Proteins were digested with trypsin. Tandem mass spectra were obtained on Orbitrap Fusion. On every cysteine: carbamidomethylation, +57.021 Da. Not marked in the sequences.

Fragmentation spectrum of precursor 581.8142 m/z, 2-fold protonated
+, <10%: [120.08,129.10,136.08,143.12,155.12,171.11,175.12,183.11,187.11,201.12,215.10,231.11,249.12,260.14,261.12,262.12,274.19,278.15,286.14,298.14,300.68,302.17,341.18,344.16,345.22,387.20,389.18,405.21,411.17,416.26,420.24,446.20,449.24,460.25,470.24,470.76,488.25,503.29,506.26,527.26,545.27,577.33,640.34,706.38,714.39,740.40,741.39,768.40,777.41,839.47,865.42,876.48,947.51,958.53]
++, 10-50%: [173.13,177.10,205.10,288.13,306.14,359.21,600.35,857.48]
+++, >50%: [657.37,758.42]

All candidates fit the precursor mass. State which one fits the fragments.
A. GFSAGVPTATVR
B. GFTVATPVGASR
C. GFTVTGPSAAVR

C
The matched b and y ions number 4 for A, 7 for B and 15 for C.

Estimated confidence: 0.99
Fragment matches: 175.12 is y1; 274.19 is y2; 345.22 is y3; 416.26 is y4; 503.29 is y5; 600.35 is y6; 300.68 is y6(2+); 657.37 is y7; 758.42 is y8; 857.48 is y9; 958.53 is y10; 205.10 is b2; 306.14 is b3; 405.21 is b4; 506.26 is b5; 640.34 is y7-NH3; 740.40 is y8-H2O; 741.39 is y8-NH3; 839.47 is y9-H2O; 420.24 is y9-H2O(2+); 470.76 is y10-H2O(2+); 288.13 is b3-H2O; 387.20 is b4-H2O; 488.25 is b5-H2O; 545.27 is b6-H2O; 177.10 is a2; 278.15 is a3; 143.12 is int AV-CO; 171.11 is int AV; 173.13 is int TV-CO; 183.11 is int TV-H2O; 201.12 is int TV; 231.11 is int FT-H2O; 249.12 is int FT; 302.17 is int TVT; 120.08 is Imm-F